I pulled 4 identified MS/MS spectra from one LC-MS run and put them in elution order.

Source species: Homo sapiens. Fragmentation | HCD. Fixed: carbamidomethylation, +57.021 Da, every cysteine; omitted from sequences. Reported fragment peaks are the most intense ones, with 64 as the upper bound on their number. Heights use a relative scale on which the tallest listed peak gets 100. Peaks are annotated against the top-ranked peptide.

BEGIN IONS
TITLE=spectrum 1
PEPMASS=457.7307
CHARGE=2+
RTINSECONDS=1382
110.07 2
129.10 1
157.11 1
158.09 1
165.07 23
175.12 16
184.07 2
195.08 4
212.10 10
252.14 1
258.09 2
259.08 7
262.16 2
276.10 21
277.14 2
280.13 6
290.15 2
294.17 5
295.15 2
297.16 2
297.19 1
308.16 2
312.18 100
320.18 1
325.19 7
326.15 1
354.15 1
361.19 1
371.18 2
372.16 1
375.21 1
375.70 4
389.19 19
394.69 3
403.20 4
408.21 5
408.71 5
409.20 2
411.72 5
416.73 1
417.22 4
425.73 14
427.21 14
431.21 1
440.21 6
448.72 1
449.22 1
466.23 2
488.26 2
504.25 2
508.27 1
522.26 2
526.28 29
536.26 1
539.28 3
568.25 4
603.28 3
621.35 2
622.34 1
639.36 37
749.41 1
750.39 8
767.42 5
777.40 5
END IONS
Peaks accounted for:
y1+: 175.12
y2+: 312.18
y3+: 427.21
y4+: 526.28
y5+: 639.36
y5++: 320.18
y6+: 767.42
b2+: 276.10
b3+: 389.19
b4+: 488.26
b5+: 603.28
y1-H2O+: 157.11
y1-NH3+: 158.09
y2-H2O+: 294.17
y4-H2O+: 508.27
y5-H2O+: 621.35
y5-NH3+: 622.34
y6-H2O+: 749.41
y6-NH3+: 750.39
y6-H2O++: 375.21
y6-NH3++: 375.70
b2-CH4SO+: 212.10
b2-H2O+: 258.09
b2-NH3+: 259.08
b3-CH4SO+: 325.19
b3-H2O+: 371.18
b3-NH3+: 372.16
b5-CH4SO+: 539.28
a3+: 361.19
precursor-CH4SO++: 425.73
precursor-H2O++: 448.72
immonium H: 110.07
Match: M[+15.9949]QLVDHR
Estimated confidence: 0.99
Other candidates: none close
PTMs: oxidation on M1 | Calculated mass: 913.4440 Da | Precursor mass error: +3.1 ppm | Neutral mass: 913.447 Da

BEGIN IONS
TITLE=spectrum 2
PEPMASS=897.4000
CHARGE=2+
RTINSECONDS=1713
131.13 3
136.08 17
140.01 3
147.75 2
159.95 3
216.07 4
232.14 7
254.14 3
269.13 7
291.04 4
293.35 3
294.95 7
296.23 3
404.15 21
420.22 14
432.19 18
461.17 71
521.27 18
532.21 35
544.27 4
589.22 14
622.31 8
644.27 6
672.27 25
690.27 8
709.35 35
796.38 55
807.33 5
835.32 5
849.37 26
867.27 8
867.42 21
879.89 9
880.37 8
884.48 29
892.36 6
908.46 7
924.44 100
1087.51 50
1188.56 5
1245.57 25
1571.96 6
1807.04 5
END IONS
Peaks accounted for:
y2+: 232.14
y4+: 420.22
y5+: 521.27
y6+: 622.31
y7+: 709.35
y8+: 796.38
y9+: 867.42
y10+: 924.44
y11+: 1087.51
y12+: 1188.56
y13+: 1245.57
b3-NH3+: 404.15
b4-NH3+: 461.17
b5-NH3+: 532.21
b6-NH3+: 589.22
b7-NH3+: 690.27
immonium Y: 136.08
Match: QEYGAGTYGASSTTSTGR
Estimated confidence: 0.99
Other candidates: none close
PTMs: none | Calculated mass: 1792.7864 Da | Precursor mass error: -0.5 ppm | Neutral mass: 1792.785 Da

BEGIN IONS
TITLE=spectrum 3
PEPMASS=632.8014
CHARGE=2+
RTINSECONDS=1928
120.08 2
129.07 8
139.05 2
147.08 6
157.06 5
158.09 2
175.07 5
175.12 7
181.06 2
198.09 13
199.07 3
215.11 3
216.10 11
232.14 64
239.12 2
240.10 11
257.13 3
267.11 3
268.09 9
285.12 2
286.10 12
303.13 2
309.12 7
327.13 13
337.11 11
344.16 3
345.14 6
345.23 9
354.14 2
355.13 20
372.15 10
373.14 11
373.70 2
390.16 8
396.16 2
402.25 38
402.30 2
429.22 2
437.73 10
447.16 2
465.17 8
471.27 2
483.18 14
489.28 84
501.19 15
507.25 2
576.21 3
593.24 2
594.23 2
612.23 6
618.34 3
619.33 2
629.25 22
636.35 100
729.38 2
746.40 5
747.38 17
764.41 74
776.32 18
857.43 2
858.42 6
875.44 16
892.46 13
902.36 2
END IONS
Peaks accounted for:
y1+: 175.12
y2+: 232.14
y3+: 345.23
y4+: 402.25
y5+: 489.28
y6+: 636.35
y7+: 764.41
y8+: 892.46
b2+: 199.07
b3+: 286.10
b4+: 373.14
b5+: 501.19
b6+: 629.25
b7+: 776.32
y1-NH3+: 158.09
y2-NH3+: 215.11
y5-H2O+: 471.27
y6-H2O+: 618.34
y6-NH3+: 619.33
y7-H2O+: 746.40
y7-NH3+: 747.38
y7-H2O++: 373.70
y8-NH3+: 875.44
y8-H2O++: 437.73
b2-H2O+: 181.06
b3-H2O+: 268.09
b4-H2O+: 355.13
b5-H2O+: 483.18
b6-NH3+: 612.23
a4+: 345.14
int. SS-CO: 147.08
int. SS-H2O: 157.06
int. SS: 175.07
int. SQ-H2O: 198.09
int. SQ: 216.10
int. QQ: 257.13
int. SSQ-H2O: 285.12
int. SSQ: 303.13
int. SQQ: 344.16
int. SSSQ: 390.16
immonium F: 120.08
Match: [-17.0265]-QSSSQQFSGIGR
Estimated confidence: 0.99
Other candidates: none close
PTMs: cyclisation to pyroglutamate on the N-terminus | Calculated mass: 1263.5844 Da | Precursor mass error: +3.1 ppm | Neutral mass: 1263.588 Da

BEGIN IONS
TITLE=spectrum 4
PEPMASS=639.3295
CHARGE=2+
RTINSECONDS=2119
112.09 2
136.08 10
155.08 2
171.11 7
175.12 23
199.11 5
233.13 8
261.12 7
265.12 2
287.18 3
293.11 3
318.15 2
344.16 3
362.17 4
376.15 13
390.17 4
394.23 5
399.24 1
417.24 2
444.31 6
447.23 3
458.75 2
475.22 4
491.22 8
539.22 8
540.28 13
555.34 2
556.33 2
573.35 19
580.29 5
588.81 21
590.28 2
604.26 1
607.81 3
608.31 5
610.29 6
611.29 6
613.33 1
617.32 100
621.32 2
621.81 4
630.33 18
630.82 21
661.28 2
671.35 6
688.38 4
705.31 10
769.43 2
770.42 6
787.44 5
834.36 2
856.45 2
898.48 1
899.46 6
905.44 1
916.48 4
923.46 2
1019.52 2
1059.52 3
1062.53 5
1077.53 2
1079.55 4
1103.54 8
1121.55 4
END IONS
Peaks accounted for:
y1+: 175.12
y3+: 444.31
y4+: 573.35
y5+: 688.38
y6+: 787.44
y6++: 394.23
y7+: 916.48
y7++: 458.75
y8+: 1079.55
y8++: 540.28
y9++: 588.81
b2+: 199.11
b3+: 362.17
b4+: 491.22
b5+: 590.28
b6+: 705.31
b7+: 834.36
b9+: 1103.54
y4-H2O+: 555.34
y4-NH3+: 556.33
y5-NH3+: 671.35
y6-H2O+: 769.43
y6-NH3+: 770.42
y7-H2O+: 898.48
y7-NH3+: 899.46
y8-NH3+: 1062.53
y9-NH3++: 580.29
b3-H2O+: 344.16
a2+: 171.11
precursor-H2O++: 630.33
precursor-NH3++: 630.82
int. PY-CO: 233.13
int. PY: 261.12
int. YE-CO: 265.12
int. YE: 293.11
int. PYE: 390.17
int. ELR: 399.24
int. PYEVD: 604.26
immonium R-NH3: 112.09
immonium Y: 136.08
Match: TPYEVDELRR
Estimated confidence: 0.99
Other candidates: none close
PTMs: none | Calculated mass: 1276.6412 Da | Precursor mass error: +2.6 ppm | Neutral mass: 1276.644 Da